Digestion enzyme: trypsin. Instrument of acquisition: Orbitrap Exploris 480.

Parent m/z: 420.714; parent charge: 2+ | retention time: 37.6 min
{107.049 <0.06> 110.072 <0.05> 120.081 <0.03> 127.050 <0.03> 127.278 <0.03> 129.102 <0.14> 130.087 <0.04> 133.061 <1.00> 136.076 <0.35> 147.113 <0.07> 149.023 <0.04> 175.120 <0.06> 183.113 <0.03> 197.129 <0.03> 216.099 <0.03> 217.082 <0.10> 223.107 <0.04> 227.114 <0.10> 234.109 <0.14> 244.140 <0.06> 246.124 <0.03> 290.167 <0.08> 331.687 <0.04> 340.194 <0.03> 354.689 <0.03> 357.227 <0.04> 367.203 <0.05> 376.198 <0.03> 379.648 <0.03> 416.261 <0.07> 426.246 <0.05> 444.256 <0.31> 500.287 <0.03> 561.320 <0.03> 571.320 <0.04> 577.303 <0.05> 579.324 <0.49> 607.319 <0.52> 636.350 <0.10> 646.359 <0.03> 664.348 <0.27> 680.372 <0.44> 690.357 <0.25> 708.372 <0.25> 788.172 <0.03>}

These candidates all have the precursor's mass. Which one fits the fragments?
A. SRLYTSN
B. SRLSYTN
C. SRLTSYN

B fits best. Tally of matched b and y ions: 5 for A, 8 for B and 5 for C.

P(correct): 0.98
Explained peaks: y1 133.061 | immonium Y 136.076 | y2-H2O 216.099 | y2-NH3 217.082 | b2-NH3 227.114 | y2 234.109 | b2 244.140 | b3-NH3 340.194 | b6²⁺ 354.689 | b3 357.227 | a4 416.261 | b4-H2O 426.246 | b4 444.256 | a5 579.324 | b5 607.319 | a6 680.372 | b6-H2O 690.357 | b6 708.372